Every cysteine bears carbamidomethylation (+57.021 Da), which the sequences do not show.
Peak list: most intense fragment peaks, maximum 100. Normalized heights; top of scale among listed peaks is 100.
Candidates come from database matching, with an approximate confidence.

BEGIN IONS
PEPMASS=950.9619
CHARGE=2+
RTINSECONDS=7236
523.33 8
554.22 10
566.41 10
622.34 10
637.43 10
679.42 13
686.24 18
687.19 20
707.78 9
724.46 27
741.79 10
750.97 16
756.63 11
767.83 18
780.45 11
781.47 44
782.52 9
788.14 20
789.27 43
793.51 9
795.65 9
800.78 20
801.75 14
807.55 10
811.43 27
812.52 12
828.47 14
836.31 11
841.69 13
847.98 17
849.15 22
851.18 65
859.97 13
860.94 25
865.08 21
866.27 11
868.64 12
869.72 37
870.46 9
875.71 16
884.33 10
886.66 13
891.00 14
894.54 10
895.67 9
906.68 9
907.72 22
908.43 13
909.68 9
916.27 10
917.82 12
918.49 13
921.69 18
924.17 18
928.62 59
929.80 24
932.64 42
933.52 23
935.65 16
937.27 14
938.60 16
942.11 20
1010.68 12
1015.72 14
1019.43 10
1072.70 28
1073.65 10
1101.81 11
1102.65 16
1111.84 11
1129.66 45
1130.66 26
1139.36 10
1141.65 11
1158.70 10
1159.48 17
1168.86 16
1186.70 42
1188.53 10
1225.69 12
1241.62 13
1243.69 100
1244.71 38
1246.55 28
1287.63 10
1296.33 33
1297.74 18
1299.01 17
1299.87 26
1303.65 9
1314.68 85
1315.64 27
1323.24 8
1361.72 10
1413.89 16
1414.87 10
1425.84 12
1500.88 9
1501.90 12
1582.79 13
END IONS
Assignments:
523.33 → y5
637.43 → y7
724.46 → y8
781.47 → y9
928.62 → y10
1015.72 → y11
1072.70 → y12
1129.66 → y13
1186.70 → y14
1243.69 → y15
1314.68 → y16
1413.89 → y17
1500.88 → y18
750.97 → y18++
807.55 → y19++
851.18 → y20++
907.72 → y21++
886.66 → b11
1582.79 → b19
1225.69 → y15-H2O
1297.74 → y16-NH3
1102.65 → b13-H2O
942.11 → precursor-H2O++
782.52 → y9 isotope
929.80 → y10 isotope
1073.65 → y12 isotope
1130.66 → y13 isotope
1244.71 → y15 isotope
1315.64 → y16 isotope
1414.87 → y17 isotope
Possible sequences:
  SISISVAGGGGSFGSGGGFGSR, 99%
Modified residues: none
Mass error: +0.9 ppm
Share of listed intensity explained: 44%
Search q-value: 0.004
Source protein: Keratin 2 (KRT2, A0A8D1AGQ1)
Location: 75-96
Organism: Sus scrofa
Order not fixed by the main ion series: G18-F19, G20-R22

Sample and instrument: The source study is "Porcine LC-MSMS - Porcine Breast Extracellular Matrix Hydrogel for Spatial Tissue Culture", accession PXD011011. The sample was taken from Sus scrofa domesticus. enzyme=trypsin. Acquired on LTQ Orbitrap Elite. Expect fragment mass errors of up to 0.5 m/z.